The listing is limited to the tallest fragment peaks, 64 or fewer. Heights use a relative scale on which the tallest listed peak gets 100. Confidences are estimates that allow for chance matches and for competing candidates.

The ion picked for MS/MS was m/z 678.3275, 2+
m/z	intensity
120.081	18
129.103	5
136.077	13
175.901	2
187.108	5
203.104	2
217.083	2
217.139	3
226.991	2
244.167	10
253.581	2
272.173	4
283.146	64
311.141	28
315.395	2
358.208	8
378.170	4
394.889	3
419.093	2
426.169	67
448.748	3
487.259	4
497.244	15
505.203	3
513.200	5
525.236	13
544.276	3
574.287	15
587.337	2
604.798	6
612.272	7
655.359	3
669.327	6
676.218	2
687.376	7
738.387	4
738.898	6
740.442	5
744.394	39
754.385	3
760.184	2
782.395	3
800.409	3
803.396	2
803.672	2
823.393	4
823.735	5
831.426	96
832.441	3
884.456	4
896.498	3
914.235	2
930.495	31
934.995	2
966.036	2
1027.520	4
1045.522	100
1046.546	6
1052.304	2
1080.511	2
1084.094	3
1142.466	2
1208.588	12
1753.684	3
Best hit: FYDVSGISENPK (high)
Elemental formula: C61H90N14O21; Monoisotopic mass: 1354.6405 Da; Error: -0.0 ppm; Matched intensity: 83%; Protein: adenine phosphoribosyltransferase (A0A0B6VU03); Position in protein: 45-56
Fragment matches: imm(F) at 120.081, y1-H2O+ at 129.103, imm(Y) at 136.077, int(VS) at 187.108, int(SE) at 217.083, y2+ at 244.167, a2+ at 283.146, b2+ at 311.141, y3+ at 358.208, int(YDV) at 378.170, b3+ at 426.169, y4+ at 487.259, a4+ at 497.244, b4+ at 525.236, y5+ at 574.287, y11++ at 604.798, b5+ at 612.272, precursor-H2O++ at 669.327, y6+ at 687.376, y7+ at 744.394, y8+ at 831.426, y9+ at 930.495, y10-H2O+ at 1027.520, y10+ at 1045.522, y11+ at 1208.588

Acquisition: The sample material stems from Diplonema papillatum. Sample details: strain: ATCC 50162; material: cells; medium: ocean salt medium with 1% horse serum and 0.04% yeast extract; time: late exponential phase. Proteolytic enzyme: trypsin. Run on LTQ Orbitrap Elite. The software merged each recognised isotope cluster into one peak at charge 1.